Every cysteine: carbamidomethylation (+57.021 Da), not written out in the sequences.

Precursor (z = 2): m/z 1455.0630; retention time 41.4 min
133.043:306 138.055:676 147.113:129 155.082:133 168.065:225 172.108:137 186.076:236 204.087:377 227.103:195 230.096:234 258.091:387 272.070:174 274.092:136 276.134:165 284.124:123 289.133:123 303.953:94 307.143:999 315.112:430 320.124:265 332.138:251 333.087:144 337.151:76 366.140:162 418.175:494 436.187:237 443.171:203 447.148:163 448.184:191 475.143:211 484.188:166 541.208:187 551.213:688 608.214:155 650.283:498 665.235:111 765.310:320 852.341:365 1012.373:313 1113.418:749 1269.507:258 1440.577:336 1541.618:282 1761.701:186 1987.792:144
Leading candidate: DGFQCGPCPEGYTGNGVTCSDVDECK (99%)
PTMs: only the fixed ones | Chemical formula: C116H173N33O47S4 | Monoisotopic mass: 2908.1044 Da | Explained intensity: 77% | From protein: Thrombospondin-4 (THBS4, F7E0P3) | Protein positions: 306-331 | Stretches of unproven order: D1-F3, P7-C8, P9-E10, G11-Y12, G14-N15, G16-V17
Peak identities:
307.143	y2
1113.418	y9
551.213	y4
650.283	y5
418.175	y3-H2O
315.112	int CGP
258.091	int PC
852.341	y7
1440.577	y13
765.310	y6
1012.373	y8
133.043	imm C(cam)
1541.618	y14
320.124	b3
1269.507	y11
436.187	y3
230.096	int PC-CO
475.143	int CGPC
443.171	int QCGP
227.103	int PE
448.184	b4
541.208	int PCPEG
1761.701	y16
484.188	int PCPE
276.134	int FQ
608.214	b5
1987.792	y18
155.082	int GP
147.113	y1
289.133	y2-H2O
284.124	int PEG
665.235	b6

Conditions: The biological source of the sample is Equus caballus. The sample: material: synovial fluid; health: osteochondrosis; extract: ProteoMiner low-abundance protein enrichment, on-bead tryptic digest. The digestion used trypsin. The instrument used was Q Exactive.